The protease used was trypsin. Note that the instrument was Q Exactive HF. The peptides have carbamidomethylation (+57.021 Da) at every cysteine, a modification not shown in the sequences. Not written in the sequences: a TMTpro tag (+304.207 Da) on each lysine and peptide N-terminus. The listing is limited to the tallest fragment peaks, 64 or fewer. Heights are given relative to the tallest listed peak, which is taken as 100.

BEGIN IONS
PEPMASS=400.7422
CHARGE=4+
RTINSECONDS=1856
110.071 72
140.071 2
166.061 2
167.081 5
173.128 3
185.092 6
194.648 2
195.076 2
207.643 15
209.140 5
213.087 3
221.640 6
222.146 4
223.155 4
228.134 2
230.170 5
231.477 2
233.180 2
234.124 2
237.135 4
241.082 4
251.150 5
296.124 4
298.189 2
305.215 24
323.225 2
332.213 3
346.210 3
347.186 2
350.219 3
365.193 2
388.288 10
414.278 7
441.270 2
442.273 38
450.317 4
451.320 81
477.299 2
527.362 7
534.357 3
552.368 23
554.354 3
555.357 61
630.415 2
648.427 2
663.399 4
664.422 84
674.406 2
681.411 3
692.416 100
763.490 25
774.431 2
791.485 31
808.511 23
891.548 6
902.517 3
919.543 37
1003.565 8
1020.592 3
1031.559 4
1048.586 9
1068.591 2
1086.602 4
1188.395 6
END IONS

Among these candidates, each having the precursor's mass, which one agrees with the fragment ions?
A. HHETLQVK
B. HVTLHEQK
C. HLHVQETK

C, peptide HLHVQETK. Matches (b and y ions) = 3 for A, 3 for B and 11 for C.

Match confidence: confident
Peaks accounted for: imm H 110.07 | int HV-CO 209.14 | b1++ 221.64 | int LH-CO 223.16 | int VQ 228.13 | b3+++ 231.48 | int HV 237.14 | int LH 251.15 | tag ion 305.22 | int LHV 350.22 | int HVQ 365.19 | a1 414.28 | b1 442.27 | y1 451.32 | a2 527.36 | y2-H2O 534.36 | y2 552.37 | b2 555.36 | y3-H2O 663.40 | a3 664.42 | b3-H2O 674.41 | y3 681.41 | b3 692.42 | a4 763.49 | b4 791.49 | a5 891.55 | b5-NH3 902.52 | b5 919.54 | a6 1020.59 | b6-NH3 1031.56 | b6 1048.59